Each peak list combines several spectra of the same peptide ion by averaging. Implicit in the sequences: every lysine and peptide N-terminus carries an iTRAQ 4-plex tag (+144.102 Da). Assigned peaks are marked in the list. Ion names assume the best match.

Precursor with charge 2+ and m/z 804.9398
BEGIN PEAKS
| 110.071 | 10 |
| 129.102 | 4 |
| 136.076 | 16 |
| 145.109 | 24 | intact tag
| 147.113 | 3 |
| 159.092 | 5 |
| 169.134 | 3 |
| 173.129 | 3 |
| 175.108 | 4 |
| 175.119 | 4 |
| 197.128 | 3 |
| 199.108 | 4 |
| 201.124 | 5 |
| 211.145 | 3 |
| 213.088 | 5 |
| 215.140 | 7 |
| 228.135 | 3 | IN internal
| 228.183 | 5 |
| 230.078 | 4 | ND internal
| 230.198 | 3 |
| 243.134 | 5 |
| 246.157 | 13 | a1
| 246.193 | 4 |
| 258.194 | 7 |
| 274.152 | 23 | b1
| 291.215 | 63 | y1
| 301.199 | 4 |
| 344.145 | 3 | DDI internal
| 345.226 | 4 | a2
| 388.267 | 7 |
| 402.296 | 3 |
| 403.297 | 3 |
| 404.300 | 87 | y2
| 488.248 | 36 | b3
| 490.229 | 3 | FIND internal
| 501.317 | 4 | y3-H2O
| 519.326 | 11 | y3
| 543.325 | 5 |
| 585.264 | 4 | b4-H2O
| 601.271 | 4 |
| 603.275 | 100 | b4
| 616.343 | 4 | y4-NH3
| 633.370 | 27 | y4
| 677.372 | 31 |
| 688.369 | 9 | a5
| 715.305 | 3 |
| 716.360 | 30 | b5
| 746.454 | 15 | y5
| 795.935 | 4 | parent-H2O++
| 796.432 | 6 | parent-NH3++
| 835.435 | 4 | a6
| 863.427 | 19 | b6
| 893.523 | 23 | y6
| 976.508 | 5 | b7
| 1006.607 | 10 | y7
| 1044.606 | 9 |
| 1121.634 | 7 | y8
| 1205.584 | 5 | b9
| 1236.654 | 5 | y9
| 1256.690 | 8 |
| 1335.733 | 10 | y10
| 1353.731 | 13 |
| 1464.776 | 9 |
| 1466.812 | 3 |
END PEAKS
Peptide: EVDDIFINDLK
Assignment confidence: confident
Modifications: only the fixed ones; Theoretical neutral mass: 1607.8650 Da; Share of listed intensity explained: 73%; Bond coverage: 10 of 10; From protein: GMP synthase [glutamine-hydrolyzing] (GMPS, Q8IJR9); Position in protein: 456-466; Order not fixed by the main ion series: none

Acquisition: This one is from Plasmodium falciparum. Spectra were acquired by HCD fragmentation.